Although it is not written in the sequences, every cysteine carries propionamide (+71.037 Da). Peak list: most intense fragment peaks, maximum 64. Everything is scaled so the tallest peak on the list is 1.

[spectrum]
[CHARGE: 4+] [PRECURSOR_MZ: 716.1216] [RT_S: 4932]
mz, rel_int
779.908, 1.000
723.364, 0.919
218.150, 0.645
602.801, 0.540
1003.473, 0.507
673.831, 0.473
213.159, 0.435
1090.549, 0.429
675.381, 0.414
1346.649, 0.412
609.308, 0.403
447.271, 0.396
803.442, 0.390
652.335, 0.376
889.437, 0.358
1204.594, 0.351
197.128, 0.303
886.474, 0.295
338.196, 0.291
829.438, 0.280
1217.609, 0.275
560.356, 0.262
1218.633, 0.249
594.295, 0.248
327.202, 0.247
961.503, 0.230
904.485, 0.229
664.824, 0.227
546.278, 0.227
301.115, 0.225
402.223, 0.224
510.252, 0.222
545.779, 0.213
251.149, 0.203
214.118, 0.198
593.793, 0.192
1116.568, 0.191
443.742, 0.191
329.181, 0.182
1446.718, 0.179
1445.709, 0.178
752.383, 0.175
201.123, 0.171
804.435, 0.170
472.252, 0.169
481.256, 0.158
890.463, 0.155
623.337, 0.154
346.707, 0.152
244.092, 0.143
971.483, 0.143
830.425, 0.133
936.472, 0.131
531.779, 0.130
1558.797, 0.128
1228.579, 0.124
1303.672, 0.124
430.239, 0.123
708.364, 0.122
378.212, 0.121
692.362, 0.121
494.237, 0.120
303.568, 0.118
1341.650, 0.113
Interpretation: PVIHIDQTGENVLVETLNHELYEAK
Confidence in the match: strong, 90%
Modified residues: none
Formula: C127H201N33O42
Calculated mass: 2860.4607 Da
Precursor mass error: -1.2 ppm
Matched intensity: 88%
Bonds covered: 20 of 24
Observed mass: 2860.457 Da
Residues whose order the peaks leave open: P1-V2, I3-H4, Y22-E23, A24-K25
Fragment assignments:
218.150 → y(2)
510.252 → y(4)
623.337 → y(5)
752.383 → y(6)
889.437 → y(7)
1003.473 → y(8)
1116.568 → y(9)
1217.609 → y(10)
609.308 → y(10)^2
1346.649 → y(11)
673.831 → y(11)^2
1445.709 → y(12)
723.364 → y(12)^2
1558.797 → y(13)
779.908 → y(13)^2
829.438 → y(14)^2
886.474 → y(15)^2
197.128 → b(2)
447.271 → b(4)
560.356 → b(5)
675.381 → b(6)
338.196 → b(6)^2
803.442 → b(7)
402.223 → b(7)^2
904.485 → b(8)
961.503 → b(9)
481.256 → b(9)^2
1090.549 → b(10)
545.779 → b(10)^2
1204.594 → b(11)
602.801 → b(11)^2
1303.672 → b(12)
652.335 → b(12)^2
201.123 → y(2)-NH3
329.181 → y(3)-H2O
664.824 → y(11)-H2O^2
443.742 → b(8)-H2O^2
472.252 → b(9)-H2O^2
593.793 → b(11)-H2O^2
594.295 → b(11)-NH3^2
213.159 → int(VI)
214.118 → int(NV)
244.092 → int(DQ)
251.149 → int(IH)
301.115 → int(GEN)
327.202 → int(NVL)
494.237 → int(HIDQ)
546.278 → b(10)^2+i
1446.718 → y(12)+i

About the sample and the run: The analysed material came from Bos taurus. The sample: strain: German Holstein; material: kidney cortex and medulla; medium: total mixed ration, 15% crude protein. The proteins had been digested by trypsin. What were the spectra measured on? Q Exactive HF.